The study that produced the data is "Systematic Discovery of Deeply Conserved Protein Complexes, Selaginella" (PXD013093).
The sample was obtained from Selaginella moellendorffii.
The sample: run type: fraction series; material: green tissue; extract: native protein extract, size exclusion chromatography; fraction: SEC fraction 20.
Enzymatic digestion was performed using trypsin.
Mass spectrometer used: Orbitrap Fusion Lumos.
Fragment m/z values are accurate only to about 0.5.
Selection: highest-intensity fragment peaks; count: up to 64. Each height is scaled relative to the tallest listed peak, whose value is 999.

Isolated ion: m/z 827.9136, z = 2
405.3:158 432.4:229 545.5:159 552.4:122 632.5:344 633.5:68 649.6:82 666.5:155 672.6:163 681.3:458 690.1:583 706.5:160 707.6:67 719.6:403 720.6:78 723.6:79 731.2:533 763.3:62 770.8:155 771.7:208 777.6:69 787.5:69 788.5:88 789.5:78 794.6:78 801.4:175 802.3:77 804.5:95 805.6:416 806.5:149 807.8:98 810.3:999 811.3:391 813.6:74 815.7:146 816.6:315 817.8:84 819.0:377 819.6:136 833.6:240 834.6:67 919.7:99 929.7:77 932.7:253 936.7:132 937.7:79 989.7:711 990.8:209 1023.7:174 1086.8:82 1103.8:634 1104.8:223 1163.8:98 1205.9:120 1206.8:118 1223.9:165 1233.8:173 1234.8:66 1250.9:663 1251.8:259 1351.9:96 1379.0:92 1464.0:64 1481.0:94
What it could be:
- IYQFNGVNSSIQER - very high
Calculated mass: 1653.8111 Da
Bond coverage: 13 of 13
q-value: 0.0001
Neutral mass: 1653.813 Da
Labelled peaks:
  989.7 y9
  1250.9 y11
  1103.8 y10
  690.1 y12²⁺
  805.6 b7-NH3
  719.6 y6
  819.0 prec-H2O²⁺
  632.5 y5
  1251.8 y11+i
  932.7 y8
  833.6 y7
  432.4 y3
  1104.8 y10+i
  990.8 y9+i
  771.7 y13²⁺
  1023.7 b9
  1233.8 y11-NH3
  1223.9 b11
  706.5 b6-NH3
  545.5 y4
  405.3 b3
  666.5 b5
  806.5 b7-NH3+i
  936.7 b8
  552.4 b4
  1205.9 b11-H2O
  919.7 b8-NH3
  1351.9 b12
  1481.0 b13
  1379.0 y12
  649.6 b5-NH3
  1086.8 y10-NH3
  723.6 b6
  937.7 b8+i
  720.6 y6+i
  794.6 a7
  633.5 y5+i
  707.6 b6-NH3+i
  834.6 y7+i
  1234.8 y11-NH3+i
  1464.0 b13-NH3